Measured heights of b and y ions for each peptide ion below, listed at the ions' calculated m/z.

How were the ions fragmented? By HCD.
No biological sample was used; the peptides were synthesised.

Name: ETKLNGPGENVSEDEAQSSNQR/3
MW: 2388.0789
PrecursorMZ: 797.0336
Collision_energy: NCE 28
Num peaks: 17
175.119 19 y(1)
303.178 6 y(2)
417.220 6 y(3)
472.277 6 b(4)
504.252 34 y(4)
586.320 9 b(5)
591.284 100 y(5)
719.343 78 y(6)
790.380 59 y(7)
800.360 9 b(15)(2+)
902.391 6 y(17)(2+)
919.423 28 y(8)
1034.450 38 y(9)
1040.501 16 b(10)
1163.492 19 y(10)
1250.524 62 y(11)
1470.671 3 b(14)

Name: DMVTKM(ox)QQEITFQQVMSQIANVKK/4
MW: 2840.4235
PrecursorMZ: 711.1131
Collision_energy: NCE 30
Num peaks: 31
147.113 31 y(1)
247.075 100 b(2)
275.208 14 y(2)
346.143 20 b(3)
425.694 6 b(7)(2+)
444.269 9 y(8)(2+)
447.191 9 b(4)
488.319 9 y(4)
489.723 9 b(8)(2+)
509.789 9 y(9)(2+)
541.296 3 y(14)(3+)
554.244 11 b(9)(2+)
559.356 20 y(5)
623.353 34 y(11)(2+)
661.310 9 b(11)(2+)
672.440 11 y(6)
687.382 17 y(12)(2+)
722.321 6 b(6)
760.916 29 y(13)(2+)
799.087 20 y(20)(3+)
800.499 9 y(7)
811.440 91 y(14)(2+)
832.770 80 y(21)(3+)
865.793 71 y(22)(3+)
867.982 40 y(15)(2+)
887.531 40 y(8)
932.503 31 y(16)(2+)
1018.571 54 y(9)
1117.640 20 y(10)
1134.080 9 y(19)(2+)
1245.698 11 y(11)

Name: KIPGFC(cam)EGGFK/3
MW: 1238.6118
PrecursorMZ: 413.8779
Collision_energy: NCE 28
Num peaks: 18
147.113 27 y(1)
242.186 25 b(2)
272.168 4 b(5)(2+)
294.181 16 y(2)
339.239 4 b(3)
349.152 24 y(6)(2+)
351.203 14 y(3)
352.183 4 b(6)(2+)
396.261 65 b(4)
408.224 100 y(4)
422.687 5 y(7)(2+)
499.724 79 y(9)(2+)
537.267 96 y(5)
543.329 25 b(5)
697.297 75 y(6)
703.360 5 b(6)
844.366 9 y(7)
901.387 22 y(8)

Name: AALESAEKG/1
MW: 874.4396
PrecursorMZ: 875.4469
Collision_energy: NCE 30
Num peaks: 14
143.081 7 b(2)
204.134 51 y(2)
256.166 51 b(3)
333.177 40 y(3)
385.208 49 b(4)
404.214 52 y(4)
472.240 38 b(5)
491.246 100 y(5)
543.277 71 b(6)
620.289 39 y(6)
672.320 50 b(7)
733.373 33 y(7)
800.415 17 b(8)
804.410 8 y(8)

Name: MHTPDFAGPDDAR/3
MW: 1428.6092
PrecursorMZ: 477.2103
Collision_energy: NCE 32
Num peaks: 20
175.119 9 y(1)
246.156 84 y(2)
269.107 34 b(2)
287.135 100 y(5)(2+)
291.621 3 b(5)(2+)
315.646 29 y(6)(2+)
351.164 11 y(7)(2+)
361.183 30 y(3)
365.155 4 b(6)(2+)
370.154 41 b(3)
400.673 4 b(7)(2+)
476.210 68 y(4)
573.263 68 y(5)
582.234 31 b(5)
628.256 2 b(12)(2+)
630.284 98 y(6)
701.321 25 y(7)
729.302 33 b(6)
800.340 4 b(7)
857.361 4 b(8)